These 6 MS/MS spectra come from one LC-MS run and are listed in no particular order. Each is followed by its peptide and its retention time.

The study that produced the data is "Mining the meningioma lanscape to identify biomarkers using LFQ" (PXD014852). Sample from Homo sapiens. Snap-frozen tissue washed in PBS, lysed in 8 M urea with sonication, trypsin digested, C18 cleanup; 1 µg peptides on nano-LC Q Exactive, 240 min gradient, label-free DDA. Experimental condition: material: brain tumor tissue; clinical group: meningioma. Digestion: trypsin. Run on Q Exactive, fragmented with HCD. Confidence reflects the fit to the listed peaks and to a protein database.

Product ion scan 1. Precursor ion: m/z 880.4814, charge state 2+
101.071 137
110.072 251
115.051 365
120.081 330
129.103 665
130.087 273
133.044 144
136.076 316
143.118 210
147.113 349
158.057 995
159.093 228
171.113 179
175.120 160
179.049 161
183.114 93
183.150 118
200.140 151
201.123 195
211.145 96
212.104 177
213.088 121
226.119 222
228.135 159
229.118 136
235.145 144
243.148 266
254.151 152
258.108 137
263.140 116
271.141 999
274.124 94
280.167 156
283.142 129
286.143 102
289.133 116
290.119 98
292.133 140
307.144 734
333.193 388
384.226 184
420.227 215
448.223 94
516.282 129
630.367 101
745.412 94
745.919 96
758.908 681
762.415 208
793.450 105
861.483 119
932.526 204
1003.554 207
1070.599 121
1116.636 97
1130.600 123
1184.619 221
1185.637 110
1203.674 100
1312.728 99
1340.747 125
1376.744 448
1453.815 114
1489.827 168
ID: [Carbamyl]-NILGGTVFREPIIC[Carbamidomethyl]K (prob. 90%)
Labelled peaks: y1 147.113; y2 307.144; y3 420.227; y5 630.367; y12 1376.744; y13 1489.827; y13^2 745.412; b1 158.057; b2 271.141; b3 384.226; b10 1130.600; b12 1340.747; b13 1453.815; y1-18 129.103; y1-17 130.087; y2-18 289.133; y2-17 290.119; y4-17 516.282; y14-17^2 793.450; a2 243.148; GG internal 115.051; LG-28 internal 143.118; LG internal 171.113; TV-18 internal 183.114; PI-28 internal 183.150; TV internal 201.123; PI internal 211.145; LGG internal 228.135; IC[Carbamidomethyl] internal 274.124; immonium F 120.081; immonium C(cam) 133.044; y13^2 iso1 745.919
RT (min): 143.1

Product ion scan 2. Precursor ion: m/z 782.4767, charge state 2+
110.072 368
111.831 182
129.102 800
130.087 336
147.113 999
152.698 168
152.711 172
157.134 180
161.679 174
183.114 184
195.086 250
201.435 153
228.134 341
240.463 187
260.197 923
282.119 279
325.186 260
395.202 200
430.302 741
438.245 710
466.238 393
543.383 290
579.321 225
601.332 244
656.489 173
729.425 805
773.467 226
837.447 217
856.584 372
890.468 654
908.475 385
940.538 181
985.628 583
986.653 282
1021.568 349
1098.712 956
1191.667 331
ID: ALSGHLETVILGLLK (prob. 99%)
Labelled peaks: y1 147.113; y2 260.197; y4 430.302; y5 543.383; y8 856.584; y9 985.628; y10 1098.712; b5 466.238; b6 579.321; b9 908.475; b10 1021.568; b12 1191.667; y1-18 129.102; y1-17 130.087; b9-18 890.468; a2 157.134; a5 438.245; precursor-18^2 773.467; GH internal 195.086; SGH internal 282.119; LSGH internal 395.202; immonium H 110.072
RT (min): 173.7

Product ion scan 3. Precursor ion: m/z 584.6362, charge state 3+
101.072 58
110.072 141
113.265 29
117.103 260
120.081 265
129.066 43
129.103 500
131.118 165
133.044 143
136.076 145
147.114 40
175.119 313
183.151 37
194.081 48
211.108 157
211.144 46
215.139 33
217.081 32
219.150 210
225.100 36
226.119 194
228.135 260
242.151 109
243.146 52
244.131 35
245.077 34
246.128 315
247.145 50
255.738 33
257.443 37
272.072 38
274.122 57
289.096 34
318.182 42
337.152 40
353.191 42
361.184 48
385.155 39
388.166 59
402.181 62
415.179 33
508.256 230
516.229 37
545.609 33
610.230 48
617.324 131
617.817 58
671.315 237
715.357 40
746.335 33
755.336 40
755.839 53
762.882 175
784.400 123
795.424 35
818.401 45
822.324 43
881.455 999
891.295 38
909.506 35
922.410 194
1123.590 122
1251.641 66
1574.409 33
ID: VQC[Carbamidomethyl]IQNKPLYFADR (prob. 99%)
Labelled peaks: y1 175.119; y3 361.184; y4 508.256; y5 671.315; y6 784.400; y7 881.455; y9 1123.590; y10 1251.641; y12^2 762.882; b2 228.135; b3 388.166; y10-18^2 617.324; y10-17^2 617.817; y13-17^2 818.401; b2-17 211.108; PL-28 internal 183.151; PL internal 211.144; IQ internal 242.151; NK internal 243.146; C[Carbamidomethyl]I-28 internal 246.128; C[Carbamidomethyl]I internal 274.122; QC[Carbamidomethyl] internal 289.096; QC[Carbamidomethyl]I internal 402.181; immonium Q 101.072; immonium F 120.081; immonium C(cam) 133.044; immonium Y 136.076
RT (min): 42.2

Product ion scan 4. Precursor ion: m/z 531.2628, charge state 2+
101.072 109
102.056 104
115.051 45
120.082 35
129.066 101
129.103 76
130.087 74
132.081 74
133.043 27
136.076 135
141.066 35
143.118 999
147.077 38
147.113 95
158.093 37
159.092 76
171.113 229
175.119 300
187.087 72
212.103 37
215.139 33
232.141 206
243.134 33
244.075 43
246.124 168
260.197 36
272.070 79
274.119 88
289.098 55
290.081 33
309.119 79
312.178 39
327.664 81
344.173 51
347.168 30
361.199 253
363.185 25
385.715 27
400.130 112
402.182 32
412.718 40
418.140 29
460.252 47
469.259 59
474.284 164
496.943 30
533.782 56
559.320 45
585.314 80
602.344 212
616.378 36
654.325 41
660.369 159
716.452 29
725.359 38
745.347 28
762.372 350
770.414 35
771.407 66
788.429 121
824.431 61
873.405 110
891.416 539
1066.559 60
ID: GIEC[Carbamidomethyl]QLWR (prob. 99%)
Labelled peaks: y1 175.119; y2 361.199; y3 474.284; y4 602.344; y5 762.372; y6 891.416; b2 171.113; y1-17 158.093; y2-17 344.173; y4-17 585.314; y5-17 745.347; y6-18 873.405; a2 143.118; IE-28 internal 215.139; IE internal 243.134; EC[Carbamidomethyl]-18 internal 272.070; C[Carbamidomethyl]Q internal 289.098; EC[Carbamidomethyl] internal 290.081; EC[Carbamidomethyl]Q-18 internal 400.130; C[Carbamidomethyl]QL internal 402.182; EC[Carbamidomethyl]Q internal 418.140; immonium Q 101.072; immonium E 102.056; immonium C(cam) 133.043; immonium W 159.092
RT (min): 57.6

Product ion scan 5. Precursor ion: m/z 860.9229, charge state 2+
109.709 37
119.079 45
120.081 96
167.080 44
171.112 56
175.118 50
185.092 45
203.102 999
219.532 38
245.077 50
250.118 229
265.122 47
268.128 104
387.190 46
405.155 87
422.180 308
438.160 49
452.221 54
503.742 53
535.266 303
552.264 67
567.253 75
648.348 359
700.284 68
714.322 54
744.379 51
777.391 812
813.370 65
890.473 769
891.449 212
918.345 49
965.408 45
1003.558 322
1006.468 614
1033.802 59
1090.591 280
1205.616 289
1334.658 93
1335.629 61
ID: LGTDEDSLIEIIC[Carbamidomethyl]SR (prob. 99%)
Labelled peaks: y1 175.118; y3 422.180; y4 535.266; y5 648.348; y6 777.391; y7 890.473; y8 1003.558; y9 1090.591; y10 1205.616; y11 1334.658; b2 171.112; b4 387.190; y3-17 405.155; DE internal 245.077
RT (min): 155.3

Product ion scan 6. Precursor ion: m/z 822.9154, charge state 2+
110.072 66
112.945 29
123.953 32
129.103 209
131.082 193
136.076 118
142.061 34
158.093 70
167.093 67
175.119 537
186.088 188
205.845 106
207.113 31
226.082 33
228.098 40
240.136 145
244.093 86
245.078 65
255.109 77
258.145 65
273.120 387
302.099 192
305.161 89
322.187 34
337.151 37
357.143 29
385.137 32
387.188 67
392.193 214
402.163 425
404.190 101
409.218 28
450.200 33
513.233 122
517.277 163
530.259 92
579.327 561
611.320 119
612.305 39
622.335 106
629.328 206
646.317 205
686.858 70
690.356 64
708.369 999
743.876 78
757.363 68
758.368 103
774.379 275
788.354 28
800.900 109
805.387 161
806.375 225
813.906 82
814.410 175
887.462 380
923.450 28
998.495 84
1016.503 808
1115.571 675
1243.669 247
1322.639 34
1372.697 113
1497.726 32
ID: [Carbamidomethyl]-TNEKVELQELNDR (prob. 90%)
Labelled peaks: y1 175.119; y3 404.190; y4 517.277; y5 646.317; y6 774.379; y7 887.462; y8 1016.503; y9 1115.571; y10 1243.669; y10^2 622.335; y11 1372.697; y11^2 686.858; y12^2 743.876; b2 273.120; b3 402.163; b4 530.259; b5 629.328; b6 758.368; y1-17 158.093; y8-18 998.495; b2-18 255.109; b3-17 385.137; b4-17 513.233; b5-18 611.320; b5-17 612.305; a1 131.082; precursor-18^2 813.906; precursor-17^2 814.410; NE-18 internal 226.082; EK-18 internal 240.136; NE internal 244.093; EK internal 258.145
RT (min): 35.1